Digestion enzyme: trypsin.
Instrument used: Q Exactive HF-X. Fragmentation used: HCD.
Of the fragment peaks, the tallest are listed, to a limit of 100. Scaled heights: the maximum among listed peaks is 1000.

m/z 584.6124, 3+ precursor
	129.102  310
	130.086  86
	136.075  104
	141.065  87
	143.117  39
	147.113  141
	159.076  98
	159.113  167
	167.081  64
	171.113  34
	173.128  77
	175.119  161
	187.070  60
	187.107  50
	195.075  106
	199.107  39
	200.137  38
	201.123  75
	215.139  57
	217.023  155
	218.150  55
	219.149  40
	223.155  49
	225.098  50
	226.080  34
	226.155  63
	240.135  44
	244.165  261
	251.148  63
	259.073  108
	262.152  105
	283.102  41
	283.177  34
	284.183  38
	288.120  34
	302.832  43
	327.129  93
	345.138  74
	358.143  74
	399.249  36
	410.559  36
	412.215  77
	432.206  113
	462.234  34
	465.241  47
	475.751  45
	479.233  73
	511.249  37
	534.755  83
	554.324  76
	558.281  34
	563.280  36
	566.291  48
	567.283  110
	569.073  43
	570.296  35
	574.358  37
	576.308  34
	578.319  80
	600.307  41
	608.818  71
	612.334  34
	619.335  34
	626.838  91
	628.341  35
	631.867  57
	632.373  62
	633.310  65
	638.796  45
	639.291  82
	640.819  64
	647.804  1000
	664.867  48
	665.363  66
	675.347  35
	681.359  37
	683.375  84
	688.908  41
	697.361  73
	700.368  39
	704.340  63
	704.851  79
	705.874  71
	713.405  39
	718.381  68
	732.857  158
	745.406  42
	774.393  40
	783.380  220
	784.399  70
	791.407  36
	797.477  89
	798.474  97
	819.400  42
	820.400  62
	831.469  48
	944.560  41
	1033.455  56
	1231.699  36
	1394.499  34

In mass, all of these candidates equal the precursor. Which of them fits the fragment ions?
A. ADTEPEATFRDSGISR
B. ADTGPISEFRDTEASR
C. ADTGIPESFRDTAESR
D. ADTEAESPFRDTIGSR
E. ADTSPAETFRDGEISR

C (ADTGIPESFRDTAESR). Counting the matched b and y ions gives 6 for A, 10 for B, 12 for C, 6 for D and 7 for E.

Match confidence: very strong
Matched peaks: 647.804 = y11^2+, 783.380 = y14^2+, 175.119 = y1, 732.857 = y13^2+, 262.152 = y2, 159.076 = a2, 327.129 = b4-H2O, 534.755 = y9^2+, 639.291 = y11-NH3^2+, 345.138 = b4, 704.340 = y12^2+, 187.070 = b2, 638.796 = y11-H2O^2+, 563.280 = y5, 288.120 = b3, 462.234 = y4